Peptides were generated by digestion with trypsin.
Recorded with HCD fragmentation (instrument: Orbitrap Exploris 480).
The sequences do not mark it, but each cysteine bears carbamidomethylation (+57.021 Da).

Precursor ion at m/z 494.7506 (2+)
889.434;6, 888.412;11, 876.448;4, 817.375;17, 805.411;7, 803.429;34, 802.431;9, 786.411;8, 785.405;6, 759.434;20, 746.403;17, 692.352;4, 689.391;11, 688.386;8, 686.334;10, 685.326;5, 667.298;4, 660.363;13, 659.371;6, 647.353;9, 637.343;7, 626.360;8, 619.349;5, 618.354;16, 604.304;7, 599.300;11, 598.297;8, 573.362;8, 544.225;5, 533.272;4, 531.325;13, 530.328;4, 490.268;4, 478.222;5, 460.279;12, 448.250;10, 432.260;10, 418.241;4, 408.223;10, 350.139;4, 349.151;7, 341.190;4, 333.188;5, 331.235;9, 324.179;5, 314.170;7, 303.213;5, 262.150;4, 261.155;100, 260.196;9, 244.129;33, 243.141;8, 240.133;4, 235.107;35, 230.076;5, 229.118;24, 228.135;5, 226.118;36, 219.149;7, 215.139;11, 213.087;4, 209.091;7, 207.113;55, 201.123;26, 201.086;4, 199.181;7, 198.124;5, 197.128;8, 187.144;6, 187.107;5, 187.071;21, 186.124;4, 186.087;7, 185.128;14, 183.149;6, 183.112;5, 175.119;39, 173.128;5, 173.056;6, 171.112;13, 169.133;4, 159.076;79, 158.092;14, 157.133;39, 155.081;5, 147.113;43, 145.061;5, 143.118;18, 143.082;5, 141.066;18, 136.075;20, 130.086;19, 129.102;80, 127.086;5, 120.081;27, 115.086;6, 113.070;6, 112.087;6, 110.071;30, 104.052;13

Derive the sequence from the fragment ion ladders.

In neutral form, the 2+ precursor at m/z 494.7506 has a mass of 987.487 Da.

We read the y series from the C-terminus, starting from water plus a proton (19.018):
y1 147.113: +128.095 = K
y2 260.196: +113.083 = L/I
y3 331.235: +71.039 = A
y4 460.279: +129.044 = E
y5 573.362: +113.083 = L/I
y6 688.386: +115.024 = D
y7 802.431: +114.045 = N
MH+ exceeds the last y ion by 186.06, corresponding to a gap that may be W, or A + D, or E + G (this step gives no order)

These singly charged ions give only part of the sequence: <186.06>NDLEALK. Read L as L or I.

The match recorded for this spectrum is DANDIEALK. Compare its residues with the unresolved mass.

186.06: DA, 186.064 by calculation
Its calculated mass is 987.487 Da, and the precursor gives 987.487.

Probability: 0.99
Ions assigned: 129.102 [y1-H2O], 159.076 [a2], 147.113 [y1], 187.071 [b2], 130.086 [y1-NH3], 460.279 [y4], 802.431 [y7], 260.196 [y2], 331.235 [y3], 688.386 [y6], 573.362 [y5], 785.405 [y7-NH3]